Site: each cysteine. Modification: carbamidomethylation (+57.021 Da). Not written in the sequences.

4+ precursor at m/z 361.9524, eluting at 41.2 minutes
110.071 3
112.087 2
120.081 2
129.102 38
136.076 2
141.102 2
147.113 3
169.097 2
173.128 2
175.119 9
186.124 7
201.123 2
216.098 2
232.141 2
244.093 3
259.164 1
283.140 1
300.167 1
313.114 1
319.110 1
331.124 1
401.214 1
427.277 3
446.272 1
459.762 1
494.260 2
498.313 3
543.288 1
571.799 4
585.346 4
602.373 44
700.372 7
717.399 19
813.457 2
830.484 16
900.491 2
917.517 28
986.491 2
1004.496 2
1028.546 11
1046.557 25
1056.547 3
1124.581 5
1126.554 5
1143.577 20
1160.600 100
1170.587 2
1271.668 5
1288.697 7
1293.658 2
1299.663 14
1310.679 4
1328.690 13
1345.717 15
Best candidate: VGKNESLDSALRR
Match confidence: near certain, 99%
Competing matches: n/a
Modifications: none; Formula: C59H105N21O21; Explained intensity: 86%; Bonds covered: 9 of 12; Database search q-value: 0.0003
Peak annotations: immonium R-NH3 112.087 | a2 129.102 | int(SL-CO) 173.128 | y1 175.119 | int(GK) 186.124 | int(SL) 201.123 | int(NE-CO) 216.098 | int(NE) 244.093 | int(GKN) 300.167 | int(NES-H2O) 313.114 | int(NES) 331.124 | y3-NH3 427.277 | y4-NH3 498.313 | y10-H2O++ 571.799 | y5-NH3 585.346 | y5 602.373 | y6-NH3 700.372 | y6 717.399 | y7-NH3 813.457 | y7 830.484 | y8-NH3 900.491 | y8 917.517 | y9-H2O 1028.546 | y9 1046.557 | y10-NH3 1143.577 | y10 1160.600 | y11-NH3 1271.668 | y11 1288.697 | y12-NH3 1328.690 | y12 1345.717

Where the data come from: Proteolysis: trypsin. Analysis was carried out on Orbitrap Exploris 480.